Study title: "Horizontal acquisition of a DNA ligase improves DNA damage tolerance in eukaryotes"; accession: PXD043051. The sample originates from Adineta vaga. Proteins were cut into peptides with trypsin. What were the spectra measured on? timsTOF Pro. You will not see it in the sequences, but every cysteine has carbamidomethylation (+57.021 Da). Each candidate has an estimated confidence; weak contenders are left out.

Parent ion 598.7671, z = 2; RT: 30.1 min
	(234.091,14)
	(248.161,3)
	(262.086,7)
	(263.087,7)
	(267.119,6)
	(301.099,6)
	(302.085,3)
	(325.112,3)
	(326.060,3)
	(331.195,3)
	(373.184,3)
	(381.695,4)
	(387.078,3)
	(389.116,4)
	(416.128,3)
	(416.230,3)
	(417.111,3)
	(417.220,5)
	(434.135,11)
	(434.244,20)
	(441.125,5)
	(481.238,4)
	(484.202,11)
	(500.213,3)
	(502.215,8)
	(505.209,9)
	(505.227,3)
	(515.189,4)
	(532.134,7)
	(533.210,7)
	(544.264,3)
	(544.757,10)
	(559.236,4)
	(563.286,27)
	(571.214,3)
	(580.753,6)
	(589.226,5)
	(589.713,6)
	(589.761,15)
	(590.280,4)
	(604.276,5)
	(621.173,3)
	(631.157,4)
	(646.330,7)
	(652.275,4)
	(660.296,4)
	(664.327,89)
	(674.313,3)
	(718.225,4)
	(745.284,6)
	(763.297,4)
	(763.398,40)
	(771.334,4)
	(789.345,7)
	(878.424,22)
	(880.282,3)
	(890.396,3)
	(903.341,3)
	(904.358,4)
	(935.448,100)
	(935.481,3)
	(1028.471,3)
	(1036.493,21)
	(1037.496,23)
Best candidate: CTGDVTEWTK
Chance of being right: 0.99
Competing matches: nothing close
Formula: C50H77N13O19S; Order taken from the database: T9-K10
Peak assignments: 234.09 a2, 248.16 y2, 262.09 b2, 301.10 b3-H2O, 416.13 b4-H2O, 416.23 y3-H2O, 417.22 y3-NH3, 434.14 b4, 434.24 y3, 505.21 a5, 515.19 b5-H2O, 533.21 b5, 563.29 y4, 589.76 precursor-H2O(2+), 646.33 y5-H2O, 664.33 y5, 745.28 b7-H2O, 763.30 b7, 763.40 y6, 878.42 y7, 935.45 y8, 1036.49 y9, 1037.50 y9 M+1